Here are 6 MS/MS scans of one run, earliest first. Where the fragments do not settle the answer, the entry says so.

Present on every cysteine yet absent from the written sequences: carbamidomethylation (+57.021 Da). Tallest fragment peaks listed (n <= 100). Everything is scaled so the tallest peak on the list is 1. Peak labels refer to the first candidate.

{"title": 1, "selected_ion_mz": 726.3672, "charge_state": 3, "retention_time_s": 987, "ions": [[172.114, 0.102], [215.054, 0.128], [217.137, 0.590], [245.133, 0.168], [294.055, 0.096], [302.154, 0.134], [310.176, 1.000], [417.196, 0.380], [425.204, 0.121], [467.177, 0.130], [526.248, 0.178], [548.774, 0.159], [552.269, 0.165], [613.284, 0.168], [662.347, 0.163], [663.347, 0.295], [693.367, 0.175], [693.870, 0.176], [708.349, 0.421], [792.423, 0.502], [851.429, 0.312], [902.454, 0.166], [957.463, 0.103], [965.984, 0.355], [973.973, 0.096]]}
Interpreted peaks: {"y8": 792.423, "y16^2": 851.429, "y19^2 +GAT": 965.984, "b2 +ML": 245.133, "b3 +G": 302.154, "y19-17^2": 957.463, "a2": 217.137}
Best hit: MLGATPDNKQNNVGTASSNKK with an M+2 precursor (0.60)

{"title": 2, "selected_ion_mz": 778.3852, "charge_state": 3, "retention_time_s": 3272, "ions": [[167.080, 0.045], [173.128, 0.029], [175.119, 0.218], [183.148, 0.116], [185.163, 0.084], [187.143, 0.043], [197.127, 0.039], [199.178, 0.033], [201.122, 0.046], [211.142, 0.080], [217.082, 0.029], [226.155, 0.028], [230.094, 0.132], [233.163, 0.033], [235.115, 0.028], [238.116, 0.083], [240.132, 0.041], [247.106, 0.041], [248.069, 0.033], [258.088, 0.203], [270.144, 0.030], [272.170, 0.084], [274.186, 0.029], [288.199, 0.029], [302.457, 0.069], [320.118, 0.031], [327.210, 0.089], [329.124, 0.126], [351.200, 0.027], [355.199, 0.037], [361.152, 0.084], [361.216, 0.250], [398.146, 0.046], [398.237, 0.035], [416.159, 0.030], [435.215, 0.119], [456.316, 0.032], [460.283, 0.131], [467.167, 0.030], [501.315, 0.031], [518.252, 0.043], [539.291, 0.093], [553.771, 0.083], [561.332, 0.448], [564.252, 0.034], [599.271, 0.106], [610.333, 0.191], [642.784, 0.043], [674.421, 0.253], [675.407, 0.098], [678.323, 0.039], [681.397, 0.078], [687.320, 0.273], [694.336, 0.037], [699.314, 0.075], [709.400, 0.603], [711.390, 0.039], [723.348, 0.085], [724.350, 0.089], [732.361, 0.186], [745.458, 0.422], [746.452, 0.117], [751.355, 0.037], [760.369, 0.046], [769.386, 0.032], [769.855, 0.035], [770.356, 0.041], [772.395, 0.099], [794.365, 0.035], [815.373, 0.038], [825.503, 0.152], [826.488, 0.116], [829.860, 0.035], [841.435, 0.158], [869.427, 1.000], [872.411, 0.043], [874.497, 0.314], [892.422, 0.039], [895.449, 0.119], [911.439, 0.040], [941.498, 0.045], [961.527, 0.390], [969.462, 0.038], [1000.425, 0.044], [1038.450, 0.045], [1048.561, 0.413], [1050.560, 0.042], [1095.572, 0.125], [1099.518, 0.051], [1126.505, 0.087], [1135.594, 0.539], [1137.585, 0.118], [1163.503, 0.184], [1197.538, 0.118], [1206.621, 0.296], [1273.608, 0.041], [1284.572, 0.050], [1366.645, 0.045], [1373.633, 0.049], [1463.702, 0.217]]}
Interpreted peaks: {"y1 +R": 175.119, "y2 +V": 274.186, "y3 +S": 361.216, "y4 +V": 460.283, "y5 +T": 561.332, "y6 +L": 674.421, "y7 +A": 745.458, "y8 +E": 874.497, "y9 +S": 961.527, "y10 +S": 1048.561, "y11 +S": 1135.594, "y12 +A": 1206.621, "y13 +C": 1366.645, "y14 +P": 1463.702, "y14^2": 732.361, "b3 +GLR": 327.210, "b5 +PD": 539.291, "b5^2": 270.144, "b6 +A": 610.333, "b7 +V": 709.400, "b7^2": 355.199, "b8 +C": 869.427, "b8^2": 435.215, "b10 +PC": 1126.505, "b11 +A": 1197.538, "b11^2": 599.271, "b12 +S": 1284.572, "b12^2": 642.784, "b16^2": 829.860, "y5-18^2": 272.170, "y14-18^2": 723.348, "a7": 681.397, "a8": 841.435, "internal-TV-28": 173.128, "internal-TV": 201.122, "internal-SE": 217.082, "internal-CP-28": 230.094, "internal-CP": 258.088, "internal-PCA": 329.124, "internal-PCAS": 416.159}
Best hit: GLRPDAVCPCASSSEALTVSVR with an M+1 precursor (0.99)
Formula: C95H162N30O34S2
Order not shown by the fragments: G1-R3, P4-D5

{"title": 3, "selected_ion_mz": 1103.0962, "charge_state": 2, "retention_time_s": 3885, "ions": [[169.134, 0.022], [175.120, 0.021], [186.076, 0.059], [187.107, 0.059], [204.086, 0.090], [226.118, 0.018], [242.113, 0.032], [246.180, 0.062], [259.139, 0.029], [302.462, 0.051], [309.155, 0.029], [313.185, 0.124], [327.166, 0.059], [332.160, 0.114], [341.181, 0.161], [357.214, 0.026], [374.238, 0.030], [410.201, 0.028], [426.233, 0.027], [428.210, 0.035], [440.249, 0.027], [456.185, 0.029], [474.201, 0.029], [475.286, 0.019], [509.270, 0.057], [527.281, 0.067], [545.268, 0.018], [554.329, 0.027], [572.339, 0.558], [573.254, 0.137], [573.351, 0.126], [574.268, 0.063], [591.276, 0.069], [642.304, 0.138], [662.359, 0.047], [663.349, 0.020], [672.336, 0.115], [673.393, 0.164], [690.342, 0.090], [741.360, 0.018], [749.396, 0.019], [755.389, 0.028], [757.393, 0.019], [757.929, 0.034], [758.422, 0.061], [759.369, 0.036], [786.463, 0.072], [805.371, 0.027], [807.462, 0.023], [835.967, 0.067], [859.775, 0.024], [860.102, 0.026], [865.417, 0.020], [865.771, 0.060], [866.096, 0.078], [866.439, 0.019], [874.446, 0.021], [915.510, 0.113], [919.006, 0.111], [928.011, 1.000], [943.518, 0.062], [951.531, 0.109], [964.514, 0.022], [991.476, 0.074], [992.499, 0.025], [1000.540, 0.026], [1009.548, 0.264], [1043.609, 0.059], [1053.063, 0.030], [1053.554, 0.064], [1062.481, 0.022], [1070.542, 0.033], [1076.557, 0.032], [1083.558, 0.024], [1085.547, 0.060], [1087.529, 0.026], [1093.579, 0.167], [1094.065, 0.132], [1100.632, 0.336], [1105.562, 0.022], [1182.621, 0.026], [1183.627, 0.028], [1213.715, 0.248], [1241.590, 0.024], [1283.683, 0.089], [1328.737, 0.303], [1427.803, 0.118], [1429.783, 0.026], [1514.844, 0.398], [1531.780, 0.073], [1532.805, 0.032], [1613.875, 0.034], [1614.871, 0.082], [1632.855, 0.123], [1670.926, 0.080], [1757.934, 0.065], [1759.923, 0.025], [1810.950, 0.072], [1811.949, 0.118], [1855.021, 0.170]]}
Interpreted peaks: {"y2 +VK": 246.180, "y3 +Q": 374.238, "y4 +T": 475.286, "y5 +P": 572.339, "y6 +T": 673.393, "y7 +L": 786.463, "y8 +E": 915.510, "y9 +K": 1043.609, "y10 +G": 1100.632, "y11 +I": 1213.715, "y12 +D": 1328.737, "y13 +V": 1427.803, "y14 +S": 1514.844, "y14^2": 757.929, "y15^2 +V": 807.462, "y16 +G": 1670.926, "y16^2": 835.967, "y17 +S": 1757.934, "y18 +P": 1855.021, "y18^2": 928.011, "y19^2 +Y": 1009.548, "y20^2 +S": 1053.063, "b2 +VS": 187.107, "b6": 591.276, "b7 +V": 690.342, "b10 +SVD": 991.476, "b15": 1531.780, "b16 +T": 1632.855, "y3-17": 357.214, "y5-18": 554.329, "y18-18^2": 919.006, "y19-18^2": 1000.540, "b3-18": 332.160, "b7-18": 672.336, "b8-18": 759.369, "b15-18^2": 757.393, "precursor-18^2": 1093.579, "precursor-17^2": 1094.065, "internal-PSG": 242.113, "internal-PTQ-18": 309.155, "internal-PTQ": 327.166, "internal-PSGV": 341.181, "internal-PTQV": 426.233, "internal-TPTQ": 428.210, "internal-PSGVSV": 527.281}
Best hit: VSYPSGVSVDIGKELTPTQVK with an M+1 precursor (0.99)
Formula: C98H162N24O33
Order not shown by the fragments: V20-K21

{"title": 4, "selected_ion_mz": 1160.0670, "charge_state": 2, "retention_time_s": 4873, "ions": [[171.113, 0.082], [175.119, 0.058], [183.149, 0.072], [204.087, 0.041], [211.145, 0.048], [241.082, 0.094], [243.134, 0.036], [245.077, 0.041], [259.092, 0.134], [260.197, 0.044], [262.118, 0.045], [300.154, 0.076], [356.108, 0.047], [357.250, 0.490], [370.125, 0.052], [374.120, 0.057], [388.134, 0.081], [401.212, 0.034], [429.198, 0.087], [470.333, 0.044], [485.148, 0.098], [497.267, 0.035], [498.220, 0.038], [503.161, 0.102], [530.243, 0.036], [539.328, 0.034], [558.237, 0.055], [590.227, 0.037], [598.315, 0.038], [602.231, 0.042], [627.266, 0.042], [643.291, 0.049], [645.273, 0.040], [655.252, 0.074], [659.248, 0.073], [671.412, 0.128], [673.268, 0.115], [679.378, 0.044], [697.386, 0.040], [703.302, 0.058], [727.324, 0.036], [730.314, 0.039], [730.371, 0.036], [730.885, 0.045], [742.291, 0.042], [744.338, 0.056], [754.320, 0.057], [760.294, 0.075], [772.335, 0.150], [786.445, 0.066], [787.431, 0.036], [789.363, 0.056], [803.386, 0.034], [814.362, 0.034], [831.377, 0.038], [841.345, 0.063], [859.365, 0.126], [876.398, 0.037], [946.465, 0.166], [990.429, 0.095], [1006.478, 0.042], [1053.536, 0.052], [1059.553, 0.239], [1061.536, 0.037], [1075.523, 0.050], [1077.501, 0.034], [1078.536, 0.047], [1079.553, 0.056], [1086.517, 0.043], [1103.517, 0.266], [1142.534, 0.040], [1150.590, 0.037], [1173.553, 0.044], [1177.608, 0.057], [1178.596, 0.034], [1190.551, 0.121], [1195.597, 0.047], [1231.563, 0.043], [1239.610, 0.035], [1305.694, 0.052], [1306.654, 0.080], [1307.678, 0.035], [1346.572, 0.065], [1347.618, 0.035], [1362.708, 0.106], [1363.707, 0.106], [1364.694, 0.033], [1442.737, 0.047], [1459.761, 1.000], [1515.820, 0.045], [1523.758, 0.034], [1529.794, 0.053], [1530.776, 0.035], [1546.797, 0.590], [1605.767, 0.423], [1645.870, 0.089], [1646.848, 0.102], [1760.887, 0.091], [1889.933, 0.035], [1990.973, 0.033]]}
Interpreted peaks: {"y2 +IK": 260.197, "y3 +P": 357.250, "y4 +I": 470.333, "y6 +SN": 671.412, "y8 +CD": 946.465, "y9 +L": 1059.553, "y11 +FV": 1305.694, "y12 +G": 1362.708, "y13 +P": 1459.761, "y14 +S": 1546.797, "y15 +V": 1645.870, "y16 +D": 1760.887, "y17 +E": 1889.933, "b2 +GI": 171.113, "b3 +E": 300.154, "b4 +E": 429.198, "b5 +E": 558.237, "b6 +D": 673.268, "b7 +V": 772.335, "b8 +S": 859.365, "y13-17": 1442.737, "b6-18": 655.252, "b7-18": 754.320, "a5": 530.243, "a6": 645.273, "a7": 744.338, "a8": 831.377, "internal-IP-28": 183.149, "internal-IP": 211.145, "internal-EE-18": 241.082, "internal-IE": 243.134, "internal-ED": 245.077, "internal-EE": 259.092, "internal-EED-18": 356.108, "internal-EEE-18": 370.125, "internal-EED": 374.120, "internal-EEE": 388.134, "internal-EEED": 503.161, "y12+i": 1363.707}
Best hit: GIEEEDVSPGFVLCDSNIPIK with an M+1 precursor (0.99)
Formula: C101H160N24O36S
Order not shown by the fragments: G1-I2, F11-V12, C14-D15, S16-N17, I20-K21

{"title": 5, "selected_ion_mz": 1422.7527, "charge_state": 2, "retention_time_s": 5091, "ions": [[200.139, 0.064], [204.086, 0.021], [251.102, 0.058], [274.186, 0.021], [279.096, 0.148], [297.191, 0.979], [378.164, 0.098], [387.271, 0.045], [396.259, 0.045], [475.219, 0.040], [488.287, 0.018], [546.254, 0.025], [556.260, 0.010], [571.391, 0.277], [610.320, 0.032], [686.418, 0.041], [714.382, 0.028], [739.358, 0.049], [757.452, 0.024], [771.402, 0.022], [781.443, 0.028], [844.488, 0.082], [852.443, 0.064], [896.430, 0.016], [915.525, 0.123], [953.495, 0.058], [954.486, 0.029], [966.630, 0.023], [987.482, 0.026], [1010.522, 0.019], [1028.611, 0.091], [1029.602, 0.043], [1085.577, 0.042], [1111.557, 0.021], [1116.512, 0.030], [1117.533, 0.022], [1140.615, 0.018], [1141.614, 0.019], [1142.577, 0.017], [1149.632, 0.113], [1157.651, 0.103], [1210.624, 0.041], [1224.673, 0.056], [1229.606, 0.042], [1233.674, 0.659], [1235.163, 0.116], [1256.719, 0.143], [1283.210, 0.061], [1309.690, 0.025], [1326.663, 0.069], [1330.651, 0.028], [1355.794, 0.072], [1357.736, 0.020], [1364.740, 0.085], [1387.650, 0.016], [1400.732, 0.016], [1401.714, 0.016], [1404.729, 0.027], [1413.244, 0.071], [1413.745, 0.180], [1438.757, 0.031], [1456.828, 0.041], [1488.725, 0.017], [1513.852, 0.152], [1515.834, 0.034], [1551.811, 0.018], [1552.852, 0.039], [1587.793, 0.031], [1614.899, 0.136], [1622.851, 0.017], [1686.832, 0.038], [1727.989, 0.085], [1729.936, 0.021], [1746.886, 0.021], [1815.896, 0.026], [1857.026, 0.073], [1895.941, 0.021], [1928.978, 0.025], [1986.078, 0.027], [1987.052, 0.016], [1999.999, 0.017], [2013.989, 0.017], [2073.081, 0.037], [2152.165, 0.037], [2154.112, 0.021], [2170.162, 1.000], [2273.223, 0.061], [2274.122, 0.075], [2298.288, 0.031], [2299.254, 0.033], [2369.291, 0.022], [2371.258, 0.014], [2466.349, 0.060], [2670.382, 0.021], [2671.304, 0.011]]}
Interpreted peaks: {"y2 +VR": 274.186, "y3 +I": 387.271, "y5 +AI": 571.391, "y6 +D": 686.418, "y7 +A": 757.452, "y8 +S": 844.488, "y9 +A": 915.525, "y10 +I": 1028.611, "y11 +E": 1157.651, "y12 +V": 1256.719, "y13 +V": 1355.794, "y14 +T": 1456.828, "y15 +G": 1513.852, "y16 +T": 1614.899, "y17 +L": 1727.989, "y18 +E": 1857.026, "y19 +E": 1986.078, "y20 +S": 2073.081, "y21 +P": 2170.162, "y21^2": 1085.577, "y22^2 +K": 1149.632, "y23 +A": 2369.291, "y24 +P": 2466.349, "y24^2": 1233.674, "y25^2 +V": 1283.210, "y26^2 +Y": 1364.740, "b2 +DY": 279.096, "b3 +V": 378.164, "b4 +P": 475.219, "b5 +A": 546.254, "b7 +KP": 771.402, "b9 +SE": 987.482, "b10 +E": 1116.512, "b11 +L": 1229.606, "b12 +T": 1330.651, "b13 +G": 1387.650, "b14 +T": 1488.725, "b15 +V": 1587.793, "b16 +V": 1686.832, "b17 +E": 1815.896, "b18 +I": 1928.978, "b19 +A": 1999.999, "y11-17": 1140.615, "y21-18": 2152.165, "y24-18^2": 1224.673, "b26-17^2": 1326.663, "a2": 251.102, "precursor-18^2": 1413.244, "precursor-17^2": 1413.745, "internal-AK": 200.139, "internal-PAK": 297.191, "internal-VPAK": 396.259, "internal-PSEEL": 556.260, "internal-PAKPSE": 610.320, "y11-17+i": 1141.614}
Best hit: DYVPAKPSEELTGTVVEIASADAIIVR with an M+1 precursor (0.99)
Formula: C126H207N31O43
Order not shown by the fragments: A23-I24, V26-R27

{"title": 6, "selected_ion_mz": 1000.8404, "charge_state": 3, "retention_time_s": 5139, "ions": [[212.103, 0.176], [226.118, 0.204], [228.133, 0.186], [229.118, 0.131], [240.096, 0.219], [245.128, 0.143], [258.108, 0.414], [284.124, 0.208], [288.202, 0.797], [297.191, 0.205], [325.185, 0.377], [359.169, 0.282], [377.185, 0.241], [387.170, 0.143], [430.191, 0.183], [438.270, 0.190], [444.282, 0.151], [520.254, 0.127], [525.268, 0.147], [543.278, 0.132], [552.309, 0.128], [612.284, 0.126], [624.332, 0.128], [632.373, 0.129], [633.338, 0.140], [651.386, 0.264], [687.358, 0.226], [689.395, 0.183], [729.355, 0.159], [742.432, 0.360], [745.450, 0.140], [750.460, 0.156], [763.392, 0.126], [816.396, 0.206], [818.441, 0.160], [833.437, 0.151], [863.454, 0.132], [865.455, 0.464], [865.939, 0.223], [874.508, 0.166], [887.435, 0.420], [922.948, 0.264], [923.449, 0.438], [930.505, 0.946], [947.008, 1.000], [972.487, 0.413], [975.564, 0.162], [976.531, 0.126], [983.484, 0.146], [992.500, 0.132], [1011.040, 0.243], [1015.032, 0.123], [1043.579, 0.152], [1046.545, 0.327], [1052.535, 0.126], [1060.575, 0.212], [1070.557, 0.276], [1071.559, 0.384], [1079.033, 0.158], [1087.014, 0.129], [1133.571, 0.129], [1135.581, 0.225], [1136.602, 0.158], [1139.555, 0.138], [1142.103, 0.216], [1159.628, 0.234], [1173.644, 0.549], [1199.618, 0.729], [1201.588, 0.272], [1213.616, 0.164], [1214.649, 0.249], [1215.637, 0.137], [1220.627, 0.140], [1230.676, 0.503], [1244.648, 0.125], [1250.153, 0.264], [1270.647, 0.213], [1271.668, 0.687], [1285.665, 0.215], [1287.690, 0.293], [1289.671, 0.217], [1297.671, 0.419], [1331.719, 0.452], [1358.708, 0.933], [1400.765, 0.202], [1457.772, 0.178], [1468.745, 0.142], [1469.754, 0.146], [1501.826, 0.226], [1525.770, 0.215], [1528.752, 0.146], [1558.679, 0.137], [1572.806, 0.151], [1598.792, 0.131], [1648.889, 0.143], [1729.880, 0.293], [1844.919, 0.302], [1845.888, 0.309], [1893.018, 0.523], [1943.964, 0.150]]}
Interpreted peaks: {"y6": 689.395, "y7 +E": 818.441, "y9 +DI": 1046.545, "y10 +L": 1159.628, "y11 +Q": 1287.690, "y12 +L": 1400.765, "y13 +T": 1501.826, "y14 +F": 1648.889, "y16 +PF": 1893.018, "y16^2": 947.008, "y17^2 +Q": 1011.040, "y18^2 +V": 1060.575, "y19^2 +Y": 1142.103, "y20^2 +D": 1199.618, "y21^2 +T": 1250.153, "y22^2 +A": 1285.665, "b4": 430.191, "y11-17": 1270.647, "b3-18": 284.124, "internal-VQP": 325.185, "internal-QPFF": 520.254}
Best hit: ATEQATDYVQPFFTLQLDIEKAESVR with an M+1 precursor (0.99)
Formula: C134H207N33O45
Order not shown by the fragments: A1-Q4, P11-F12, D18-I19, K21-R26

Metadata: In terms of species, the sample is from Nasonia vitripennis. Cleavage enzyme: trypsin. Data were collected on Q Exactive HF.